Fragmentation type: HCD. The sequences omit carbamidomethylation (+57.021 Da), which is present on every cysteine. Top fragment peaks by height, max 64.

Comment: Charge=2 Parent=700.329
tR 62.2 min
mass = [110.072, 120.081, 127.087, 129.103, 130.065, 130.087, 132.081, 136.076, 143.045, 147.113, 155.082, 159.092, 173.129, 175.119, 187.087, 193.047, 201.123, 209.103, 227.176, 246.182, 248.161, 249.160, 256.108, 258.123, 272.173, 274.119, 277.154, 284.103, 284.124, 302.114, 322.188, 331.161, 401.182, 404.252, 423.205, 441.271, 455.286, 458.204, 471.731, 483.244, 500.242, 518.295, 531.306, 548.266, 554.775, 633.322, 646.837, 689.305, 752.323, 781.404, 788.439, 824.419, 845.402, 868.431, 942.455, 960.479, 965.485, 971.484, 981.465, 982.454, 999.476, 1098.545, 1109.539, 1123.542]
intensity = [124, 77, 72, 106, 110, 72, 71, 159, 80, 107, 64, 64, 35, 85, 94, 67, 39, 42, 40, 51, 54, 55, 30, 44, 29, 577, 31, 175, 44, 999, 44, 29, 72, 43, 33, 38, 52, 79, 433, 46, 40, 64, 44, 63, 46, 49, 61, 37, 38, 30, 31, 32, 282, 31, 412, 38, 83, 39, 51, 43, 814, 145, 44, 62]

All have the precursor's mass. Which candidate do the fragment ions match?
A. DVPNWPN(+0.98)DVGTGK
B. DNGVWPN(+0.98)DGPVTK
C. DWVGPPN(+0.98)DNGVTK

C, peptide DWVGPPN(+0.98)DNGVTK. The number of matched b and y ions is 1 for A, 2 for B and 15 for C.

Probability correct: 98%
Fragment matches:
- 147.113: y1
- 248.161: y2
- 404.252: y4
- 518.295: y5
- 633.322: y6
- 845.402: y8
- 423.205: y8 2+
- 942.455: y9
- 471.731: y9 2+
- 999.476: y10
- 500.242: y10 2+
- 1098.545: y11
- 302.114: b2
- 401.182: b3
- 458.204: b4
- 129.103: y1-H2O
- 130.087: y1-NH3
- 981.465: y10-H2O
- 982.454: y10-NH3
- 284.103: b2-H2O
- 274.119: a2
- 127.087: GP-CO internal
- 155.082: GP internal
- 173.129: VT-CO internal
- 201.123: VT internal
- 159.092: imm W